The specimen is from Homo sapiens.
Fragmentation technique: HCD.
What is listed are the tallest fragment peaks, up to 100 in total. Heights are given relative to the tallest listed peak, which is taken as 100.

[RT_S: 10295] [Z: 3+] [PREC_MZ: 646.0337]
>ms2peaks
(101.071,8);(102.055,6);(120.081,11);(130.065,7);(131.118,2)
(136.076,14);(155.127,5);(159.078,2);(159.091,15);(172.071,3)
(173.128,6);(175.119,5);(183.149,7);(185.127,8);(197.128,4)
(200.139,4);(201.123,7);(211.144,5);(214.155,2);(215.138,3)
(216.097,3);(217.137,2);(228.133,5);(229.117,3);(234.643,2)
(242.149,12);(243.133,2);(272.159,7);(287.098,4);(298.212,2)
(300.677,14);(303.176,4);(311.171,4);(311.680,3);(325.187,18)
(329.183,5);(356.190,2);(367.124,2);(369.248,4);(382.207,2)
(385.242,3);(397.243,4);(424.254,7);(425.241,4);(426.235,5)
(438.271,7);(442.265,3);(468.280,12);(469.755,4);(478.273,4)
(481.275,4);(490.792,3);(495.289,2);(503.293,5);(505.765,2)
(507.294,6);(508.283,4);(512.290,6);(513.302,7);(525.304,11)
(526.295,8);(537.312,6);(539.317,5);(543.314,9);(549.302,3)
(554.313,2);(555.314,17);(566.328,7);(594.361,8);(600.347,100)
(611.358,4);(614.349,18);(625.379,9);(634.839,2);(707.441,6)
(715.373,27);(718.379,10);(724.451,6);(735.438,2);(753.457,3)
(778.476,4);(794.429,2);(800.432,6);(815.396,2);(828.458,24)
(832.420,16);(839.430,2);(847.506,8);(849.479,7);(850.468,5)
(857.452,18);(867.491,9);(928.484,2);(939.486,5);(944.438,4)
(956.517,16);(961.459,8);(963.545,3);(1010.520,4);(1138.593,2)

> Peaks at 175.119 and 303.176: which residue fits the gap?
Measured gap 128.057 versus residue mass 128.059: a match to glutamine (Q).

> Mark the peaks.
{"175.12": "y1 +R", "303.18": "y2 +Q", "503.29": "y4 +SI", "600.35": "y5 +P", "300.68": "y5^2", "715.37": "y6 +D", "828.46": "y7 +I", "956.52": "y8 +Q", "216.10": "b2 +QS", "329.18": "b3 +L", "442.27": "b4 +L", "543.31": "b5 +T", "753.46": "b7 +PL", "867.49": "b8 +N", "939.49": "y8-NH3", "469.76": "y8-H2O^2", "311.17": "b3-H2O", "424.25": "b4-H2O", "425.24": "b4-NH3", "525.30": "b5-H2O", "735.44": "b7-H2O", "849.48": "b8-H2O", "850.47": "b8-NH3", "963.55": "b9-NH3", "101.07": "a1", "173.13": "internal SL-CO", "183.15": "internal PL-CO", "197.13": "internal LT-H2O", "200.14": "internal LN-CO", "201.12": "internal SL", "211.14": "internal PL", "214.16": "internal LQ-CO", "215.14": "internal LT", "228.13": "internal LN", "229.12": "internal ID", "242.15": "internal LQ", "325.19": "internal PLN", "356.19": "internal NLQ", "426.24": "internal TPLN", "438.27": "internal PLNL", "566.33": "internal PLNLQ"}

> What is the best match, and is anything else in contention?
QSLLTPLNLQIDPSIQR
Match confidence: firm

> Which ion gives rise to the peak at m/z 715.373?
The m/z 715.373 peak is y6, meaning the last 6 residues (DPSIQR), charge 1+.

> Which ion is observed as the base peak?
The peak at m/z 600.347 comes from y5, that is, the last 5 residues (PSIQR), charge 1+.

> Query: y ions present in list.
y1, y2, y4, y5, y6, y7 and y8.